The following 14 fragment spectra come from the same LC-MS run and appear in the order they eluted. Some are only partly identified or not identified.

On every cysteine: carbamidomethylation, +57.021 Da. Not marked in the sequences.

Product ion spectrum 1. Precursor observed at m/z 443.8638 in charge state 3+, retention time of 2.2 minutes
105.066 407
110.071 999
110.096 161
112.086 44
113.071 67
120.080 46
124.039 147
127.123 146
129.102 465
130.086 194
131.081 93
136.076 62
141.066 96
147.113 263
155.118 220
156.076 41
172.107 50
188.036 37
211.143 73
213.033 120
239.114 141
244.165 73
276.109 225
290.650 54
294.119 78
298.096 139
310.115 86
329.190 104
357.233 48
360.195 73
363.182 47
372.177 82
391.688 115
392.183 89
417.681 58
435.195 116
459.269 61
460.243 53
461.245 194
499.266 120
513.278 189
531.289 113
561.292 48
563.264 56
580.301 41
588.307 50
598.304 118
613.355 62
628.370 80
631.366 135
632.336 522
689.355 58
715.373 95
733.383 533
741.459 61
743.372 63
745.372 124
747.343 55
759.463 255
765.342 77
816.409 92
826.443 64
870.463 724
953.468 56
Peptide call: GM(ox)GDHAFHTNAR
Confidence in the match: near certain
Modifications: oxidation on M2; Monoisotopic mass: 1328.5680 Da; Mass error: +1.2 ppm; Share of listed intensity explained: 21%; Neutral mass: 1328.570 Da; Residues whose order the peaks leave open: G1-M2, G3-D4, N10-R12
What each peak is: H immonium = 110.071; R-NH3 immonium = 112.086; F immonium = 120.080; b2-CH4SO = 141.066; y5-H2O²⁺ = 290.650; y3 = 360.195; y4 = 461.245; y10²⁺ = 563.264; y5 = 598.304; y6 = 745.372; y7 = 816.409; y8 = 953.468

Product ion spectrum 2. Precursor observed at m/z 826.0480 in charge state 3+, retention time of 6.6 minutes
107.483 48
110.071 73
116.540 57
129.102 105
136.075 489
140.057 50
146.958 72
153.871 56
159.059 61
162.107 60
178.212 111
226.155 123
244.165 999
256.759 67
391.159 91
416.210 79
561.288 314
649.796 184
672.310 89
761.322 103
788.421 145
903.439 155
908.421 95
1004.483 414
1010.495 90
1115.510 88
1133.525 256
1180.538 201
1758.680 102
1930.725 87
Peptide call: KPLHADMDTNGYETDNLTTDPK
Confidence in the match: very likely
Modifications: none; Monoisotopic mass: 2475.1224 Da; Mass error: -0.1 ppm; Share of listed intensity explained: 73%; Neutral mass: 2475.122 Da; Residues whose order the peaks leave open: K1-P2, L3-D8, T9-G11, N16-L17, T18-D20, P21-K22
What each peak is: H immonium = 110.071; y1-H2O = 129.102; Y immonium = 136.075; b2 = 226.155; y2 = 244.165; y5 = 561.288; b12²⁺ = 672.310; y7 = 788.421; y8 = 903.439; b8 = 908.421; y9 = 1004.483; y10-H2O = 1115.510; y10 = 1133.525; b11 = 1180.538

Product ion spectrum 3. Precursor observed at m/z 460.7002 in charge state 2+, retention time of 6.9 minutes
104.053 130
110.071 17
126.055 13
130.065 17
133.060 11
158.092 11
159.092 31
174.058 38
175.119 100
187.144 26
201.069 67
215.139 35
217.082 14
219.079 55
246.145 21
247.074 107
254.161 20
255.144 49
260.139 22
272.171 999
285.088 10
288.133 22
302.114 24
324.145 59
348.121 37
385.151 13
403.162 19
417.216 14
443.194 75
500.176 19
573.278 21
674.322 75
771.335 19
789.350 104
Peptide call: MDTWDPR
Confidence in the match: near certain
Modifications: none; Monoisotopic mass: 919.3858 Da; Mass error: +0.0 ppm; Share of listed intensity explained: 82%; Neutral mass: 919.386 Da; Residues whose order the peaks leave open: W4-D5
What each peak is: M immonium = 104.053; y1-NH3 = 158.092; W immonium = 159.092; y1 = 175.119; internal-DT = 217.082; a2 = 219.079; b2 = 247.074; y2-H2O = 254.161; y2-NH3 = 255.144; internal-TW-CO = 260.139; y2 = 272.171; internal-TW = 288.133; internal-WD = 302.114; b3 = 348.121; internal-DTW-H2O = 385.151; internal-DTW = 403.162; y4 = 573.278; y5 = 674.322; y6-H2O = 771.335; y6 = 789.350

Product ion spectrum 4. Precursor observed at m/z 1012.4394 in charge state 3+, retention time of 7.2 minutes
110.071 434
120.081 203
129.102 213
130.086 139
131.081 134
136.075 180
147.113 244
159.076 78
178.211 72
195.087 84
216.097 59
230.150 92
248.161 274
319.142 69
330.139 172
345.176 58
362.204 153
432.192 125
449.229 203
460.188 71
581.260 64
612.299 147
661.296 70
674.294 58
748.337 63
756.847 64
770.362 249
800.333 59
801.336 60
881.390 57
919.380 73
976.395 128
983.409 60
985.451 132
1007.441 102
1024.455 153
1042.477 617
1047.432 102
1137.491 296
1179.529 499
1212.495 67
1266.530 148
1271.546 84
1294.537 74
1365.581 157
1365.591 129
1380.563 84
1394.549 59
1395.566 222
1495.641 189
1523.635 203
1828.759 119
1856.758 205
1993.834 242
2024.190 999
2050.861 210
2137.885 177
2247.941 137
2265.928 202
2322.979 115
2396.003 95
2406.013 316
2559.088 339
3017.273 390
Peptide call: SANGFPYREDEEGAFGEHGSQGTYSNTK
Confidence in the match: near certain
Modifications: none; Monoisotopic mass: 3034.2965 Da; Mass error: -0.1 ppm; Share of listed intensity explained: 77%; Neutral mass: 3034.296 Da; Residues whose order the peaks leave open: S1-A2, N3-G4, P6-E9, G13-A14, G16-E17
What each peak is: H immonium = 110.071; F immonium = 120.081; y1-H2O = 129.102; y1-NH3 = 130.086; a2 = 131.081; Y immonium = 136.075; y1 = 147.113; b2 = 159.076; internal-HG = 195.087; internal-SQ = 216.097; y2-H2O = 230.150; y2 = 248.161; internal-NGF = 319.142; b4 = 330.139; y3-NH3 = 345.176; y3 = 362.204; y4 = 449.229; b5-NH3 = 460.188; y11-H2O²⁺ = 581.260; y5 = 612.299; internal-PYRED = 661.296; y13-H2O²⁺ = 674.294; y14-NH3²⁺ = 748.337; y14²⁺ = 756.847; y7 = 770.362; y8-NH3 = 881.390; y9 = 985.451; y19²⁺ = 1007.441; y10-H2O = 1024.455; y10 = 1042.477; b10 = 1137.491; y11 = 1179.529; b23²⁺ = 1212.495; b11 = 1266.530; y23-NH3²⁺ = 1271.546; y13 = 1365.591; b12 = 1395.566; y14-NH3 = 1495.641; b14 = 1523.635; a17 = 1828.759; b17 = 1856.758; b18 = 1993.834; b19 = 2050.861; b20 = 2137.885; b21-H2O = 2247.941; b21 = 2265.928; b22 = 2322.979; b23-H2O = 2406.013; y23 = 2559.088

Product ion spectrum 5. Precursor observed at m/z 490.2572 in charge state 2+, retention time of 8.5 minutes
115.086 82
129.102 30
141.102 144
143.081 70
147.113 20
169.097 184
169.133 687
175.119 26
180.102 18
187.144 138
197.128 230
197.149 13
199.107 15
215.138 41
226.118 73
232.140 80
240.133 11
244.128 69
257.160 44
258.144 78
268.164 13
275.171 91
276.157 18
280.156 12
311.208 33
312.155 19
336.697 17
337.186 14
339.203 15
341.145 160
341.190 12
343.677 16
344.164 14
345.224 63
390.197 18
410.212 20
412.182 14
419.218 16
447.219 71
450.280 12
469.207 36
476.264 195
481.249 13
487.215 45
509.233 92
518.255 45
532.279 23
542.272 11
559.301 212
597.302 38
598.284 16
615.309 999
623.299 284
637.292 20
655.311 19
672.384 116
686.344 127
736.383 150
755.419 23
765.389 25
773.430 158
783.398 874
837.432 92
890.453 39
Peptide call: AATLM(ox)MLGR
Confidence in the match: near certain
Modifications: oxidation on M5; Monoisotopic mass: 978.4991 Da; Mass error: +0.8 ppm; Share of listed intensity explained: 28%; Neutral mass: 978.500 Da; Residues whose order the peaks leave open: none
What each peak is: a2 = 115.086; b2 = 143.081; y1 = 175.119; b3-H2O = 226.118; y2 = 232.140; b3 = 244.128; y5-CH4SO²⁺ = 280.156; y5²⁺ = 312.155; b4-H2O = 339.203; y3 = 345.224; y7-H2O²⁺ = 410.212; y7²⁺ = 419.218; y4 = 476.264; prec-H2O²⁺ = 481.249; y5-CH4SO = 559.301; y5 = 623.299; y6-CH4SO = 672.384; y6 = 736.383; y7-CH4SO = 773.430; y7 = 837.432; y8-H2O = 890.453

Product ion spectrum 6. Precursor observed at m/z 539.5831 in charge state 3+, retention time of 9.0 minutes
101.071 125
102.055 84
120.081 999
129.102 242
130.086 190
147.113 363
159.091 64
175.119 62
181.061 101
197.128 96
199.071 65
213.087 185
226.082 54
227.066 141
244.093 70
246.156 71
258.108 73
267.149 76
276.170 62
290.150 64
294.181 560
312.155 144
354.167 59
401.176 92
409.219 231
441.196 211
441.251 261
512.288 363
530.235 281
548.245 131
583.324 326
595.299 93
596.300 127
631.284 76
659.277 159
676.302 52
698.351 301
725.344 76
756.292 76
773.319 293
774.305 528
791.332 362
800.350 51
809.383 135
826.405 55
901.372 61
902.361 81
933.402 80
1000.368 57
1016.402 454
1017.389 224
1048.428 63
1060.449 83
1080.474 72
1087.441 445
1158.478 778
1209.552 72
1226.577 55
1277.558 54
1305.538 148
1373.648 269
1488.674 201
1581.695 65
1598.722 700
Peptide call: QDFREDQDAAFFK
Confidence in the match: near certain
Modifications: none; Monoisotopic mass: 1615.7267 Da; Mass error: +0.5 ppm; Share of listed intensity explained: 75%; Neutral mass: 1615.727 Da; Residues whose order the peaks leave open: R4-E5
What each peak is: a1 = 101.071; E immonium = 102.055; F immonium = 120.081; y1-H2O = 129.102; y1-NH3 = 130.086; y1 = 147.113; b2-H2O = 226.082; b2-NH3 = 227.066; b2 = 244.093; internal-DAA = 258.108; y2-H2O = 276.170; internal-AAF = 290.150; y2 = 294.181; internal-RED = 401.176; y3 = 441.251; y4 = 512.288; b4-NH3 = 530.235; internal-DFRE = 548.245; y5 = 583.324; b5-NH3 = 659.277; b5 = 676.302; y6 = 698.351; b6-H2O = 773.319; b6-NH3 = 774.305; b6 = 791.332; y7-NH3 = 809.383; y7 = 826.405; b7-H2O = 901.372; b7-NH3 = 902.361; b8-H2O = 1016.402; b8-NH3 = 1017.389; b9-H2O = 1087.441; b10-H2O = 1158.478; y10-NH3 = 1209.552; y10 = 1226.577; b11-H2O = 1305.538; y11 = 1373.648; y12 = 1488.674

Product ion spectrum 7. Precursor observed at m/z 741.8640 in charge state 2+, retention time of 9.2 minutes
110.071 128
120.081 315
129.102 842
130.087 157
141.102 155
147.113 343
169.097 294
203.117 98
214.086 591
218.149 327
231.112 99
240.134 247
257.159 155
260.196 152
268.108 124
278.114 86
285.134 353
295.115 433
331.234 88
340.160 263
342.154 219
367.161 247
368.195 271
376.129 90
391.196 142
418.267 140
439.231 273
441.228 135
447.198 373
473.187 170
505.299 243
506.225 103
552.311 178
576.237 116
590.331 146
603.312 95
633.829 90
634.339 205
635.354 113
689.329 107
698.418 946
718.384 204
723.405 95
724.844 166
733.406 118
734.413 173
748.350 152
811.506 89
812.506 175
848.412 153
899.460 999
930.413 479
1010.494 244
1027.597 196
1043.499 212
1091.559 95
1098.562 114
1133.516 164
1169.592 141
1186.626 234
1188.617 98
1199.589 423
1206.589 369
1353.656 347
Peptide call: ESPAAQPLLEHQY
Confidence in the match: near certain
Modifications: none; Monoisotopic mass: 1481.7151 Da; Mass error: -1.1 ppm; Share of listed intensity explained: 26%; Neutral mass: 1481.713 Da; Residues whose order the peaks leave open: A5-Q6, P7-L8, H11-Y13
What each peak is: H immonium = 110.071; internal-PAA = 240.134; b4-H2O = 367.161; internal-PAAQ = 368.195; y7-H2O²⁺ = 441.228; y3 = 447.198; y4 = 576.237; internal-PLLEH = 590.331; y11²⁺ = 633.829; y5 = 689.329; internal-PLLEHQ = 718.384; y7 = 899.460; y8-NH3 = 1010.494; y9 = 1098.562; y10 = 1169.592; y12 = 1353.656

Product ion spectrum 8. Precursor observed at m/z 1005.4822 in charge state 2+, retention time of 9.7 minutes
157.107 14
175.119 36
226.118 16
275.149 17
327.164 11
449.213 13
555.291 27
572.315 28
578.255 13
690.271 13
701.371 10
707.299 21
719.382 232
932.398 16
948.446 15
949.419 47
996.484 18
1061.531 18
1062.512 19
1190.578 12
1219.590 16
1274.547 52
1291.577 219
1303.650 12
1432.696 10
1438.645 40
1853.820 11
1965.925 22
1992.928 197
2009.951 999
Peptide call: RYEEELEINDFPQTAR
Confidence in the match: near certain
Modifications: none; Monoisotopic mass: 2008.9490 Da; Mass error: +0.4 ppm; Share of listed intensity explained: 88%; Neutral mass: 2008.950 Da; Residues whose order the peaks leave open: R1-E3, N9-D10, P12-A15
What each peak is: y1-H2O = 157.107; y1 = 175.119; internal-PQ = 226.118; internal-PQT = 327.164; b3 = 449.213; y5-NH3 = 555.291; y5 = 572.315; b4 = 578.255; b5-NH3 = 690.271; y6-H2O = 701.371; b5 = 707.299; y6 = 719.382; b7-NH3 = 932.398; y8 = 948.446; b7 = 949.419; prec-H2O²⁺ = 996.484; y9 = 1061.531; b8 = 1062.512; y10 = 1190.578; b10-NH3 = 1274.547; b10 = 1291.577; y11 = 1303.650; y12 = 1432.696; b11 = 1438.645; prec = 2009.951

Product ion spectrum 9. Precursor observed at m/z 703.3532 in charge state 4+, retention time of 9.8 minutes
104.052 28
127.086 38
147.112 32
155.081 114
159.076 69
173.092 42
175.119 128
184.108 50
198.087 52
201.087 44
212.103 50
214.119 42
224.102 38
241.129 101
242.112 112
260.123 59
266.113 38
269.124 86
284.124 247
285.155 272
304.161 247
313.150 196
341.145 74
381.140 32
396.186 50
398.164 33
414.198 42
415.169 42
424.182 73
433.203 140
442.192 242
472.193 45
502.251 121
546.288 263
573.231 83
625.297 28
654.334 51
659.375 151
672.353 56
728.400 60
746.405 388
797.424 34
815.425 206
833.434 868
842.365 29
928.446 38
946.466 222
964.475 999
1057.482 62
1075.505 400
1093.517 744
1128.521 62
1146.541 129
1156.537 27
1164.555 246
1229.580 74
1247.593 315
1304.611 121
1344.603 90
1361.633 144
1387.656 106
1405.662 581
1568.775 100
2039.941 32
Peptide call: DKDVTIVPSTGEPTTLSSETHIPEEK
Confidence in the match: very likely
Modifications: none; Monoisotopic mass: 2809.3869 Da; Mass error: -1.1 ppm; Share of listed intensity explained: 19%; Neutral mass: 2809.384 Da; Residues whose order the peaks leave open: D1-I6, P8-S9, T10-E12, P13-L16, S17-E19, T20-I22, P23-E25
What each peak is: y1 = 147.112; y7³⁺ = 285.155; b3-H2O = 341.145; y4 = 502.251; b6-H2O = 654.334; b6 = 672.353; y17²⁺ = 928.446; y8-H2O = 964.475; y10 = 1156.537; y14 = 1568.775; y19 = 2039.941

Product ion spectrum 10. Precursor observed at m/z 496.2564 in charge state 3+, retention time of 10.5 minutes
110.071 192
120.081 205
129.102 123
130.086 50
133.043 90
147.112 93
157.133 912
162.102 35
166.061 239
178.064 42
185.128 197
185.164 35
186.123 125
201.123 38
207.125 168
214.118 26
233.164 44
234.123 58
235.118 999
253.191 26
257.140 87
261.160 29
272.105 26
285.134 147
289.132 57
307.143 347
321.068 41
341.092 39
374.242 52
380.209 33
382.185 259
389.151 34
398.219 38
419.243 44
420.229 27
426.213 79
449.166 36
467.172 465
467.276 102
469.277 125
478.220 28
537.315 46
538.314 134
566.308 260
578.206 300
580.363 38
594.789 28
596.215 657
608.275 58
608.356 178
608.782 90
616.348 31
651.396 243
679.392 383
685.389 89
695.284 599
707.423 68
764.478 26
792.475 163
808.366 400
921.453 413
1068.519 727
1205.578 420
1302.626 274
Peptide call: ALPHFILVECCK
Confidence in the match: near certain
Modifications: only the fixed ones; Monoisotopic mass: 1485.7472 Da; Mass error: +0.1 ppm; Share of listed intensity explained: 87%; Neutral mass: 1485.747 Da; Residues whose order the peaks leave open: A1-L2
What each peak is: H immonium = 110.071; F immonium = 120.081; y1-H2O = 129.102; y1-NH3 = 130.086; C(cam) immonium = 133.043; y1 = 147.112; a2 = 157.133; b2 = 185.128; internal-PH-CO = 207.125; internal-FI-CO = 233.164; internal-PH = 235.118; internal-HF-CO = 257.140; internal-FI = 261.160; internal-HF = 285.134; y2-H2O = 289.132; y2 = 307.143; internal-CC = 321.068; internal-FIL = 374.242; internal-PHF = 382.185; internal-VEC = 389.151; internal-HFI = 398.219; b4 = 419.243; y3-H2O = 449.166; y3 = 467.172; a5 = 538.314; b5 = 566.308; y4-H2O = 578.206; y4 = 596.215; internal-PHFIL = 608.356; a6 = 651.396; b6 = 679.392; y5 = 695.284; internal-PHFILV = 707.423; a7 = 764.478; b7 = 792.475; y6 = 808.366; y7 = 921.453; y8 = 1068.519; y9 = 1205.578; y10 = 1302.626

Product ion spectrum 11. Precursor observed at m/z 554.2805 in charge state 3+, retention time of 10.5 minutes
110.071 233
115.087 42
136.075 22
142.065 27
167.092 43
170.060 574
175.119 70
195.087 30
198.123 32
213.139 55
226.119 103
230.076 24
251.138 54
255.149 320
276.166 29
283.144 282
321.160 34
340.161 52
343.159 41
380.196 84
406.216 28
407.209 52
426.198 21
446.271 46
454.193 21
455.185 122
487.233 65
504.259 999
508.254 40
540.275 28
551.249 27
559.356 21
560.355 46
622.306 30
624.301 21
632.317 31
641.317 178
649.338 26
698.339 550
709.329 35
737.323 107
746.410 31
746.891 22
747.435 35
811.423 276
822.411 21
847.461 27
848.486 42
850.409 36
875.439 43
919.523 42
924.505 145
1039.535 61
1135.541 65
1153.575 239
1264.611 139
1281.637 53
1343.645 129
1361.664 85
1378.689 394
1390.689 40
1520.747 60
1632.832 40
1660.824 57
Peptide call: IVTPDWVLDCVSEK
Confidence in the match: toss-up
Neutral mass: 1659.820 Da
What each peak is: y6 = 737.323; b7 = 811.423; y7 = 850.409; b8 = 924.505; b9 = 1039.535; y9 = 1135.541

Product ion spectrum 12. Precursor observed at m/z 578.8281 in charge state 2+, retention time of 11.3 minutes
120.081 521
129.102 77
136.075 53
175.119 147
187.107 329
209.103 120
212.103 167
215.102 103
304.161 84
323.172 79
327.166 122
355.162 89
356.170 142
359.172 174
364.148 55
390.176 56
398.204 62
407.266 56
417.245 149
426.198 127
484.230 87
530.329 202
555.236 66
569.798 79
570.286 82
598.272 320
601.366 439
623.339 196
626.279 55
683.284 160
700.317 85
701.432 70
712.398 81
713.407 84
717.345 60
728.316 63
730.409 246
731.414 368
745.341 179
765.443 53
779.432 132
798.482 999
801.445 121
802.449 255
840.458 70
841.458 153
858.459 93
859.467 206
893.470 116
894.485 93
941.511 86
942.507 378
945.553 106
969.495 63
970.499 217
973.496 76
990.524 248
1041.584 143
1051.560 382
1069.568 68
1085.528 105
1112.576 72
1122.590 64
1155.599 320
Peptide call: NPFPALQTLR
Confidence in the match: very likely
Modifications: none; Monoisotopic mass: 1155.6400 Da; Mass error: +1.4 ppm; Share of listed intensity explained: 21%; Neutral mass: 1155.642 Da; Residues whose order the peaks leave open: N1-P2, A5-L9
What each peak is: F immonium = 120.081; y1 = 175.119; b2 = 212.103; b3 = 359.172; y6 = 701.432; y7 = 798.482; y8 = 945.553

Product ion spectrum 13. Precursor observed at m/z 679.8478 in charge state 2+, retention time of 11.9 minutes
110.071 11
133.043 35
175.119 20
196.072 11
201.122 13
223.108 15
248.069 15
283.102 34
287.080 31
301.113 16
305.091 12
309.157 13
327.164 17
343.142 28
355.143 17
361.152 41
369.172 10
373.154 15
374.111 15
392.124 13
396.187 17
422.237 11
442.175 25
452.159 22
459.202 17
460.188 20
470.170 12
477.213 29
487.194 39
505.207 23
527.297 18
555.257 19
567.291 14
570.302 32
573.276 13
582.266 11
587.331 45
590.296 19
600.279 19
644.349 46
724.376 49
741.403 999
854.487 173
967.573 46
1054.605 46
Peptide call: GSCSLLPGPPFAR
Confidence in the match: near certain
Modifications: only the fixed ones; Monoisotopic mass: 1357.6813 Da; Mass error: -0.2 ppm; Share of listed intensity explained: 83%; Neutral mass: 1357.681 Da; Residues whose order the peaks leave open: G1-C3, P9-A12
What each peak is: C(cam) immonium = 133.043; y1 = 175.119; internal-SL = 201.122; internal-SC = 248.069; b3-H2O = 287.080; b3 = 305.091; internal-CSL-H2O = 343.142; internal-CSL = 361.152; b4-H2O = 374.111; b4 = 392.124; a5 = 477.213; b5-H2O = 487.194; b5 = 505.207; internal-PGPPFA = 567.291; y5-NH3 = 570.302; y5 = 587.331; b6-H2O = 600.279; y6 = 644.349; y7-NH3 = 724.376; y7 = 741.403; y8 = 854.487; y9 = 967.573; y10 = 1054.605

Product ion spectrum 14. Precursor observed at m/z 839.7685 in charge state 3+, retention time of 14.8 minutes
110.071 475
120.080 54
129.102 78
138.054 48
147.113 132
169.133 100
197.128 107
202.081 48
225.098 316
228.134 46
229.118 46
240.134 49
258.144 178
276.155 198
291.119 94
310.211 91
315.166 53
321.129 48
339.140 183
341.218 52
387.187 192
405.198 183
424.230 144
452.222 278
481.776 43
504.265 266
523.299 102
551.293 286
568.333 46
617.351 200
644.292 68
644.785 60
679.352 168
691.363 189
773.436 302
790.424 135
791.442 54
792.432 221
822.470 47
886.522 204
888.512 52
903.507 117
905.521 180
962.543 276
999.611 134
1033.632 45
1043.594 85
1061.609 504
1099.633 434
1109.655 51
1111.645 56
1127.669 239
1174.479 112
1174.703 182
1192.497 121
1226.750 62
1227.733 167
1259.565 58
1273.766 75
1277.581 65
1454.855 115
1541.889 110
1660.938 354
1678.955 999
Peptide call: AM(ox)ESHKDEFTIIPVLVGALSESK
Confidence in the match: very likely
Modifications: oxidation on M2; Monoisotopic mass: 2516.2832 Da; Mass error: +0.2 ppm; Share of listed intensity explained: 19%; Neutral mass: 2516.284 Da; Residues whose order the peaks leave open: A1-T10, P13-V14, G17-S22
What each peak is: H immonium = 110.071; F immonium = 120.080; y1-H2O = 129.102; y1 = 147.113; b11-H2O²⁺ = 644.292; b11-NH3²⁺ = 644.785; y7 = 691.363; y8 = 790.424; y9 = 903.507; y11 = 1099.633; b10-H2O = 1174.479; b10 = 1192.497

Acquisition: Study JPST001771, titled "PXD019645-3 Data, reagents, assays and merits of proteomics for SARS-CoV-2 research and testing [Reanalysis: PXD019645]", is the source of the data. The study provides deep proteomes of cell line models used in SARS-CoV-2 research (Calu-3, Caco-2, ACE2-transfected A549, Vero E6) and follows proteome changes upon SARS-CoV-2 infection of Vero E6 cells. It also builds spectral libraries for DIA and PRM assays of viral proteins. Sample details: material: cells. Digested with trypsin. Instrument used: Orbitrap Fusion Lumos.